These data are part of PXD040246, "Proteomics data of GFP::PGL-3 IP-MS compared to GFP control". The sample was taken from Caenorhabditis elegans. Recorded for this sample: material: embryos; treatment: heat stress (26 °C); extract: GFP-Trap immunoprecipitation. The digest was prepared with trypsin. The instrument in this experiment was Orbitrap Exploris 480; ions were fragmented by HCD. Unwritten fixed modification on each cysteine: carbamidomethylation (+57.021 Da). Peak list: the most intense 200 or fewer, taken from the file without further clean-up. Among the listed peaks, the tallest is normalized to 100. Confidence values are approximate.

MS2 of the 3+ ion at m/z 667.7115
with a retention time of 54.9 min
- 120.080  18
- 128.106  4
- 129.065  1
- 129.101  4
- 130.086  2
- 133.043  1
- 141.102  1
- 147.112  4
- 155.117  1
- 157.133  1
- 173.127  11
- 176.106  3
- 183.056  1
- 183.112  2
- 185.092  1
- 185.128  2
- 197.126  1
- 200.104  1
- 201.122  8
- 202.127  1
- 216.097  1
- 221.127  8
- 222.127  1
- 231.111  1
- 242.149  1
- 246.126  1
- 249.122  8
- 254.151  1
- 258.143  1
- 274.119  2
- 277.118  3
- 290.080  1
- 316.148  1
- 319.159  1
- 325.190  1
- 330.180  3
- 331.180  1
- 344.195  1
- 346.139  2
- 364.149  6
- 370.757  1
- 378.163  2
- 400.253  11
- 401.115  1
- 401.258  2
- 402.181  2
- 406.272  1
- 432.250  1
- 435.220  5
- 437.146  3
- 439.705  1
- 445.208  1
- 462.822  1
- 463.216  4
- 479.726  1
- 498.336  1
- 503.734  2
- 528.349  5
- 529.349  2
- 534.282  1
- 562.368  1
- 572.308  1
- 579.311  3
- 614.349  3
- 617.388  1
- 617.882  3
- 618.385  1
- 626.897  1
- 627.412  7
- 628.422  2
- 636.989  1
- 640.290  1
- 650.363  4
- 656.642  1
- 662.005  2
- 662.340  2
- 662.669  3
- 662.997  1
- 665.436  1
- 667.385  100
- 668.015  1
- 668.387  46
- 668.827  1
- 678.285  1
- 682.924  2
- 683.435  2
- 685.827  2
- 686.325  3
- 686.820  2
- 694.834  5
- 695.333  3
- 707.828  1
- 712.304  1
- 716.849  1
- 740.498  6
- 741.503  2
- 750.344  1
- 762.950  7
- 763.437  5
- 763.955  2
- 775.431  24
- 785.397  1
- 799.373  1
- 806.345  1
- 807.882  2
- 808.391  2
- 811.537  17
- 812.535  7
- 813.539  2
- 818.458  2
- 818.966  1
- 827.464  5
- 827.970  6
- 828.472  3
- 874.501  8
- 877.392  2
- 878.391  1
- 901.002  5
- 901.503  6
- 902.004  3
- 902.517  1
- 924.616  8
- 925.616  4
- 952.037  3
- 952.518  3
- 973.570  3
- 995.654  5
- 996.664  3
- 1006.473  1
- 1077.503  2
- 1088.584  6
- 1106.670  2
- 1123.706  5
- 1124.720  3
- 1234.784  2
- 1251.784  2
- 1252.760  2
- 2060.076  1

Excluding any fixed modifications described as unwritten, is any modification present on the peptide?
Modifications to report: none.

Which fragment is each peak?
147.112 [y1 +K], 400.253 [y4 +PGV], 528.349 [y5 +K], 627.412 [y6 +V], 740.498 [y7 +I], 370.757 [y7++], 811.537 [y8 +A], 406.272 [y8++], 924.616 [y9 +I], 462.822 [y9++], 995.654 [y10 +A], 498.336 [y10++], 1123.706 [y11 +Q], 562.368 [y11++], 1251.784 [y12 +Q], 682.924 [y13++ +L], 762.950 [y14++ +C], 827.464 [y15++ +E], 901.002 [y16++ +F], 201.122 [b2 +VT], 750.344 [b6], 1006.473 [b8 +QQ], 1077.503 [b9 +A], 129.101 [y1-H2O], 130.086 [y1-NH3], 1106.670 [y11-NH3], 617.882 [y12-NH3++], 818.458 [y15-H2O++], 183.112 [b2-H2O], 330.180 [b3-H2O], 173.127 [a2], 157.133 [AI-CO internal], 185.128 [AI internal], 200.104 [QA internal], 221.127 [TF-CO internal], 231.111 [TF-H2O internal], 242.149 [LQ internal], 246.126 [CL-CO internal], 249.122 [TF internal], 274.119 [CL internal], 277.118 [FE internal], 290.080 [EC internal], 378.163 [TFE internal], 402.181 [CLQ internal], 437.146 [FEC internal], 120.080 [imm F], 133.043 [imm C(cam)], 202.127 [b2 isotope], 331.180 [b3-H2O isotope], 401.258 [y4 isotope], 529.349 [y5 isotope], 618.385 [y12-NH3++ isotope], 741.503 [y7 isotope], 812.535 [y8 isotope], 813.539 [y8 2nd isotope], 818.966 [y15-H2O++ isotope], 827.970 [y15++ isotope], 828.472 [y15++ 2nd isotope], 901.503 [y16++ isotope], 902.004 [y16++ 2nd isotope], 925.616 [y9 isotope], 996.664 [y10 isotope], 1124.720 [y11 isotope]

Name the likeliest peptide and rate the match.
VTFECLQQAIAIVKPGVK [confident]

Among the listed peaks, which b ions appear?
b2, b6, b8 and b9.

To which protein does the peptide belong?
Methionine aminopeptidase (map-1, Q965Y1), residues 233 to 250.